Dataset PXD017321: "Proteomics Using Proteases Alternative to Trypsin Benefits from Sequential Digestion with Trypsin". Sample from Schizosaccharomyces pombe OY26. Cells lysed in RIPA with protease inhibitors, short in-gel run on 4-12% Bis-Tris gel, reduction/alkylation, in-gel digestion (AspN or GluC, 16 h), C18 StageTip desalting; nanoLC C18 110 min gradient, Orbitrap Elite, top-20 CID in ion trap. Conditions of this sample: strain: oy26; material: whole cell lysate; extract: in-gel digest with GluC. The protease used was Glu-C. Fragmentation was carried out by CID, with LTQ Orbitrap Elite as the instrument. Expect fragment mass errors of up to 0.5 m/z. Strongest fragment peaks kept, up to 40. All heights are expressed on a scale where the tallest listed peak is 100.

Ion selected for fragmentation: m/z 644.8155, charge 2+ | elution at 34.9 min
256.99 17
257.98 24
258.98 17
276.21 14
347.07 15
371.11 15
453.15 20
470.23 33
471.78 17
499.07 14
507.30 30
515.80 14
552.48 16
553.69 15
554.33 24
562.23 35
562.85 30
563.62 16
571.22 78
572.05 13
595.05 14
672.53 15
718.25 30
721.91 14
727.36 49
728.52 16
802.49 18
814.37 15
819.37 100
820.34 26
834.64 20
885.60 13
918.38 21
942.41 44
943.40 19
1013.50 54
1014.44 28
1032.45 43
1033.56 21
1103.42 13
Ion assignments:
276.21,y2
347.07,y3
562.23,y5
718.25,y6
819.37,y7
918.38,y8
1032.45,y9
1103.42,y10
552.48,y10²⁺
256.99,b3
371.11,b4
470.23,b5
571.22,b6
727.36,b7
814.37,b8
942.41,b9
471.78,b9²⁺
1013.50,b10
507.30,b10²⁺
257.98,y2-H2O
453.15,b5-NH3
572.05,b6 M+1
728.52,b7 M+1
820.34,y7 M+1
943.40,b9 M+1
1033.56,y9 M+1
Top hit: NAANVTRSQAQE
Confidence: confident
Other possibilities: none close
Error: -0.2 ppm; Bond coverage: 9 of 11; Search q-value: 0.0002; From protein: Uncharacterized protein C16H5.12c (SPBC16H5.12c, O42947); Protein positions: 557-568; Protein's organism: Schizosaccharomyces pombe; Precursor neutral mass: 1287.616 Da; Residues whose order the peaks leave open: N1-A2, Q11-E12